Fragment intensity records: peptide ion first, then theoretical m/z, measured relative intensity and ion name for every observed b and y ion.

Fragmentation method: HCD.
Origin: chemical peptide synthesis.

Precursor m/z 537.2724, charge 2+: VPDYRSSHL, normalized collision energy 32
[132.102,30] = y1+
[197.128,30] = b2+
[269.161,50] = y2+
[312.155,20] = b3+
[381.698,320] = y6++
[439.212,40] = y7++
[443.225,20] = y4+
[471.725,60] = b8++
[487.738,999] = y8++
[599.326,20] = y5+
[762.389,170] = y6+
[805.384,30] = b7+
[877.416,190] = y7+
[942.443,20] = b8+
[974.469,210] = y8+

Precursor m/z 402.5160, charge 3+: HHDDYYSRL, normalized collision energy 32
[132.102,60] = y1+
[138.066,60] = b2++
[195.580,130] = b3++
[253.093,490] = b4++
[275.125,539] = b2+
[288.203,50] = y2+
[375.235,999] = y3+
[390.152,130] = b3+
[505.179,699] = b4+
[538.298,939] = y4+
[668.242,130] = b5+
[701.362,100] = y5+

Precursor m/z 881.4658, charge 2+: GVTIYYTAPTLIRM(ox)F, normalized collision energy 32
[157.097,140] = b2+
[258.145,789] = b3+
[313.122,20] = y2+
[371.229,180] = b4+
[447.249,50] = y7++
[469.223,150] = y3+
[482.768,10] = y8++
[534.292,60] = b5+
[582.307,80] = y4+
[695.391,30] = y5+
[697.356,10] = b6+
[796.439,40] = y6+
[798.403,20] = b7+
[869.440,10] = b8+
[893.491,999] = y7+
[964.528,410] = y8+
[1065.576,559] = y9+
[1228.639,480] = y10+
[1391.703,370] = y11+
[1504.787,30] = y12+

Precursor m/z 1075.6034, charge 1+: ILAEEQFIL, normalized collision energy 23
[427.255,30] = b4+
[520.313,80] = y4+
[556.298,90] = b5+
[649.356,50] = y5+
[684.356,340] = b6+
[831.425,999] = b7+
[849.435,40] = y7+
[944.509,959] = b8+

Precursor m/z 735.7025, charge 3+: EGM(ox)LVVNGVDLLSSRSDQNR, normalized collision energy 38
[175.119,474] = y1+
[187.071,102] = b2+
[289.162,34] = y2+
[334.107,508] = b3+
[417.220,593] = y3+
[447.191,152] = b4+
[531.768,34] = y9++
[588.310,745] = y10++
[619.279,68] = y5+
[645.823,51] = y11++
[695.358,34] = y12++
[723.868,254] = y13++
[780.890,440] = y14++
[830.424,999] = y15++
[879.958,305] = y16++
[936.500,169] = y17++
[1343.688,34] = b13+

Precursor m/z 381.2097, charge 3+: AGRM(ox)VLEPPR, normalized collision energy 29
[175.119,310] = y1+
[185.116,90] = y3++
[216.605,40] = b4++
[266.139,40] = b5++
[272.172,190] = y2+
[285.167,40] = b3+
[322.681,20] = b6++
[369.224,999] = y3+
[432.202,70] = b4+
[498.267,300] = y4+
[531.271,340] = b5+
[535.792,20] = y9++
[611.351,80] = y5+
[644.355,120] = b6+
[710.420,20] = y6+
[773.397,30] = b7+

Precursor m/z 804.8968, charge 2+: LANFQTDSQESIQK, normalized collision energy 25
[147.113,110] = y1+
[185.128,150] = b2+
[275.171,220] = y2+
[299.171,460] = b3+
[388.255,90] = y3+
[446.240,240] = b4+
[475.287,230] = y4+
[574.298,170] = b5+
[582.281,70] = y10++
[604.330,150] = y5+
[655.815,100] = y11++
[675.346,60] = b6+
[712.836,220] = y12++
[732.389,90] = y6+
[748.355,70] = y13++
[790.373,60] = b7+
[819.421,250] = y7+
[877.405,20] = b8+
[934.448,390] = y8+
[1005.464,20] = b9+
[1035.495,999] = y9+
[1134.506,50] = b10+
[1163.554,569] = y10+
[1221.538,30] = b11+
[1310.622,310] = y11+
[1334.622,20] = b12+
[1424.665,100] = y12+
[1462.681,30] = b13+
[1495.702,20] = y13+

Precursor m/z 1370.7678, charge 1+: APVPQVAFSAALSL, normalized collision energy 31
[169.097,120] = b2+
[268.166,120] = b3+
[493.277,480] = b5+
[592.345,999] = b6+
[663.382,653] = b7+
[810.451,386] = b8+
[897.483,346] = b9+
[968.520,559] = b10+
[1039.557,653] = b11+
[1103.609,519] = y11+
[1152.641,266] = b12+

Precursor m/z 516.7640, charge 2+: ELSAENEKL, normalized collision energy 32
[132.102,140] = y1+
[243.134,200] = b2+
[260.197,330] = y2+
[352.185,20] = y6++
[389.239,110] = y3+
[395.701,40] = y7++
[452.243,30] = y8++
[503.282,330] = y4+
[632.325,509] = y5+
[703.362,350] = y6+
[790.394,999] = y7+
[903.478,40] = y8+

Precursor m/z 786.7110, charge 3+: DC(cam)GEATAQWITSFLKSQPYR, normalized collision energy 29
[175.119,80] = y1+
[276.065,839] = b2+
[333.086,310] = b3+
[389.714,20] = y6++
[435.235,240] = y3+
[462.129,220] = b4+
[519.790,20] = y8++
[533.166,110] = b5+
[563.294,130] = y4+
[613.830,190] = y10++
[634.214,40] = b6+
[650.326,350] = y5+
[670.372,140] = y11++
[705.251,20] = b7+
[763.412,350] = y12++
[778.421,260] = y6+
[827.441,300] = y13++
[862.960,559] = y14++
[891.505,170] = y7+
[913.483,769] = y15++
[949.002,929] = y16++
[1013.523,230] = y17++
[1038.573,120] = y8+
[1042.034,999] = y18++
[1125.605,190] = y9+
[1226.653,450] = y10+
[1339.737,200] = y11+
[1525.816,150] = y12+
[1653.875,40] = y13+

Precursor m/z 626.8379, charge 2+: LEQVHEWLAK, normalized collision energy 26
[147.113,370] = y1+
[218.150,420] = y2+
[243.134,410] = b2+
[331.234,130] = y3+
[371.193,589] = b3+
[392.211,50] = y6++
[441.745,130] = y7++
[470.261,170] = b4+
[505.775,699] = y8++
[517.313,250] = y4+
[570.296,619] = y9++
[607.320,150] = b5+
[646.356,270] = y5+
[736.362,260] = b6+
[783.415,999] = y6+
[882.483,539] = y7+
[922.442,230] = b7+
[1010.542,539] = y8+
[1035.526,340] = b8+
[1106.563,370] = b9+
[1139.584,80] = y9+

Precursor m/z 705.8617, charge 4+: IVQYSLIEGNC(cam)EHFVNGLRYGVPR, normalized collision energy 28
[175.119,30] = y1+
[213.160,130] = b2+
[341.218,150] = b3+
[504.282,20] = b4+
[516.291,40] = y9++
[565.825,20] = y10++
[591.325,20] = y5+
[606.634,10] = y15+++
[625.641,120] = y16+++
[639.359,50] = y11++
[668.655,200] = y17+++
[706.350,999] = y18+++
[707.889,80] = y12++
[744.041,90] = b19+++
[772.410,30] = y13++
[773.055,160] = y20+++
[827.409,170] = y21+++
[850.425,10] = b22+++
[852.425,40] = y14++
[870.096,20] = y22+++
[909.447,50] = y15++
[937.958,210] = y16++
[1002.479,310] = y17++
[1059.021,120] = y18++
[1115.563,30] = y19++
[1159.079,50] = y20++
[1240.611,30] = y21++